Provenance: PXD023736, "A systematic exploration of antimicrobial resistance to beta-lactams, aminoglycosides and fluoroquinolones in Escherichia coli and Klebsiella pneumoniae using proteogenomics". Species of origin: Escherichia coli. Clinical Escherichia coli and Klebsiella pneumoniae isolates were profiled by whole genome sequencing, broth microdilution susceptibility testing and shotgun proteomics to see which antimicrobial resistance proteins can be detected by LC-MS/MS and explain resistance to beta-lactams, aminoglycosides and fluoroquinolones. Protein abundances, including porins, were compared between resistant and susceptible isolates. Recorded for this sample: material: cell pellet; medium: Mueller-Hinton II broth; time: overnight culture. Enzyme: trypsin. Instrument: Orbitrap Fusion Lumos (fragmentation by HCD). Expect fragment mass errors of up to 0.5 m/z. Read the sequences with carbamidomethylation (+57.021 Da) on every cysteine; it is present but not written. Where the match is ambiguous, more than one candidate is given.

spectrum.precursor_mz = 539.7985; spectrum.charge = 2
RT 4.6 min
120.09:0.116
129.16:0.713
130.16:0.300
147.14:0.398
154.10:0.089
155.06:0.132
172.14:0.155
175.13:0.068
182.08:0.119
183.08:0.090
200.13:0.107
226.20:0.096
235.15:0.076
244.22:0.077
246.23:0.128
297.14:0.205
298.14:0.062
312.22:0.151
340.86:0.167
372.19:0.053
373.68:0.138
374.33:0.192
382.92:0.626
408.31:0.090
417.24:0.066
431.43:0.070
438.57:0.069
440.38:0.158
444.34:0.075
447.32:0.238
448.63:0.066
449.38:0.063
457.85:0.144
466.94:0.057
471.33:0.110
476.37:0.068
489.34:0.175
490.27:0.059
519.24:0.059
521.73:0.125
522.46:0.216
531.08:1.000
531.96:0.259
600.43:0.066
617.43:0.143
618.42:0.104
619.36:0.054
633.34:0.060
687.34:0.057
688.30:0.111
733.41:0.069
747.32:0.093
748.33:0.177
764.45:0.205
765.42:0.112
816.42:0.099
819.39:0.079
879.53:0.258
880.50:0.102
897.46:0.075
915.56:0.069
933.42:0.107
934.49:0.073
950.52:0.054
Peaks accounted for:
- prec-H2O^2+, 531.08
- y1-H2O, 129.16
- y6^2+, 382.92
- y1, 147.14
- y7, 879.53
- y6, 764.45
- b3-H2O, 297.14
- y3, 374.33
- y4, 489.34
- y7^2+, 440.38
- a2, 172.14
- y5, 617.43
- y2, 246.23
- b2-H2O, 182.08
- imm(F), 120.09
- y6 isotope, 765.42
- b6-NH3, 688.30
- y4-H2O, 471.33
- b2, 200.13
- y7 isotope, 880.50
- b7-NH3, 816.42
- b4-H2O, 444.34
- b8-NH3, 915.56
- b7^2+, 417.24
- y5-NH3, 600.43
- y4 isotope, 490.27
- b6-H2O, 687.34
- y8, 950.52
Top hit: QAN[+0.9840]FKDKVK (confidence 99%)
Calculated mass: 1077.5819 Da
Mass error: +0.5 ppm
Share of listed intensity explained: 59%
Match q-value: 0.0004
Species: Escherichia coli
Measured neutral mass: 1077.582 Da